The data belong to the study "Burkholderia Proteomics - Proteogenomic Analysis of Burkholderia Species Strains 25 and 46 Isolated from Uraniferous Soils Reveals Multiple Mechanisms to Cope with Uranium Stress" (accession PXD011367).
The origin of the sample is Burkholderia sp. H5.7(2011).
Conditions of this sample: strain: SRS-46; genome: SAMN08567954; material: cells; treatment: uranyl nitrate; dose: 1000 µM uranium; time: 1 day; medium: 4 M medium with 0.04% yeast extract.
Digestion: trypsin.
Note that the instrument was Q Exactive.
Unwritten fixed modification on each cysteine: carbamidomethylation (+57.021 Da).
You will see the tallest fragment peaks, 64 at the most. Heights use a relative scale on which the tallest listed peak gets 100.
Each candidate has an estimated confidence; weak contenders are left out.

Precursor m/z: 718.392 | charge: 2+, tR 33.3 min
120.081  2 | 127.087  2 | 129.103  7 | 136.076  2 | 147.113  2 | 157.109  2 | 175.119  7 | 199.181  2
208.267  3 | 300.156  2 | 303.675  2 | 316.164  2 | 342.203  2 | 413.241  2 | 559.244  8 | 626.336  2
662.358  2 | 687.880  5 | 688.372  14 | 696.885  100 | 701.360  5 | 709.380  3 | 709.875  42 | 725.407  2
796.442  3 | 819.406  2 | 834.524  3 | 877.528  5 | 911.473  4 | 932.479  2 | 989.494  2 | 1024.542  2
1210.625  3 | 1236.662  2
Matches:
#1 REGTDLFLK(+43.01)SAR | 0.40
Neutral mass: 1434.769 Da
Annotation: [(709.875, "prec-NH3++"), (559.244, "b5+"), (175.119, "y1+"), (877.528, "y7+"), (709.380, "prec-H2O++"), (120.081, "Imm-F"), (932.479, "b8+"), (819.406, "b7+"), (157.109, "y1-H2O+"), (316.164, "y3-NH3+")]